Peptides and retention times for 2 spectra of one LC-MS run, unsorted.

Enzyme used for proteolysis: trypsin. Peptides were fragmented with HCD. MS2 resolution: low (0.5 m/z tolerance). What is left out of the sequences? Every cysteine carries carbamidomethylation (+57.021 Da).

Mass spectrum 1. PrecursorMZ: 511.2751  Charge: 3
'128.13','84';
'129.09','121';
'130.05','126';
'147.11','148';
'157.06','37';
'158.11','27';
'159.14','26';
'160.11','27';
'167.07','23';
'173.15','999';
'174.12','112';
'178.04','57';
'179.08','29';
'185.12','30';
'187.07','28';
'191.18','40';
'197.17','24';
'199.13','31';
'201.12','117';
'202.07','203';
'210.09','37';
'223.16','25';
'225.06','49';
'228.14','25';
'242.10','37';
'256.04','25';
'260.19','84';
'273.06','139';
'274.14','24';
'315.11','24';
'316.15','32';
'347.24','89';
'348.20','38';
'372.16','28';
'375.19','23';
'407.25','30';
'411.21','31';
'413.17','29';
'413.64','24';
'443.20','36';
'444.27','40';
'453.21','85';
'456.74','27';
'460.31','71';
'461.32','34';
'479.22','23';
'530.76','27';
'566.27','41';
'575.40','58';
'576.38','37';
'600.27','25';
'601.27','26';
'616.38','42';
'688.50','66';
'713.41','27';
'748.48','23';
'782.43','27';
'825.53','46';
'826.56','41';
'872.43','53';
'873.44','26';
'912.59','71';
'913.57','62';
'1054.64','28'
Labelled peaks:
147.11: y1
260.19: y2
347.24: y3
460.31: y4
575.40: y5
688.50: y6
825.53: y7
912.59: y8
456.74: y8^2+
201.12: b2
479.22: b9^2+
129.09: y1-18
130.05: y1-17
173.15: a2
Hits:
#1 SISNAFSHIDISLK | 0.99
RT (min): 70.6

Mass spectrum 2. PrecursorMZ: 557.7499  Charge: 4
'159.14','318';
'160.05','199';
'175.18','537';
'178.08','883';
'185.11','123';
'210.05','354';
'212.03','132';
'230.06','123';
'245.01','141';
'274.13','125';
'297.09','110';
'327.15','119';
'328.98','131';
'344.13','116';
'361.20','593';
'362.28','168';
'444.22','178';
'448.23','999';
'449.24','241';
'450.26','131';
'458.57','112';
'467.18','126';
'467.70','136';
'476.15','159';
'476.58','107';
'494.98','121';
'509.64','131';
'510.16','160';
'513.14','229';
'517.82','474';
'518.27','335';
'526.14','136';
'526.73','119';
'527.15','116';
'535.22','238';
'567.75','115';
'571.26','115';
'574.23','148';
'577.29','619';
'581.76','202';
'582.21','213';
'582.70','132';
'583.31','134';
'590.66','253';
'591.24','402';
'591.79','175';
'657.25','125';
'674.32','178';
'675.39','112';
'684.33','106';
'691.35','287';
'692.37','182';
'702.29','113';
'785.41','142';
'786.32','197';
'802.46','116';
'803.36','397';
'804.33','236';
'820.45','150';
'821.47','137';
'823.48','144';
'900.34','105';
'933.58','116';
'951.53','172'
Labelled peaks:
175.18: y1
361.20: y2
448.23: y3
577.29: y4
691.35: y5
820.45: y6
526.73: b9^2+
591.24: b10^2+
674.32: y5-17
803.36: y6-17
444.22: b4-18
517.82: b9-18^2+
571.26: a5
159.14: imm(W)
362.28: y2 isotope
449.24: y3 isotope
804.33: y6-17 isotope
Hits:
#1 FGQEHHSQTQLDENESWR | 0.99
RT (min): 35.3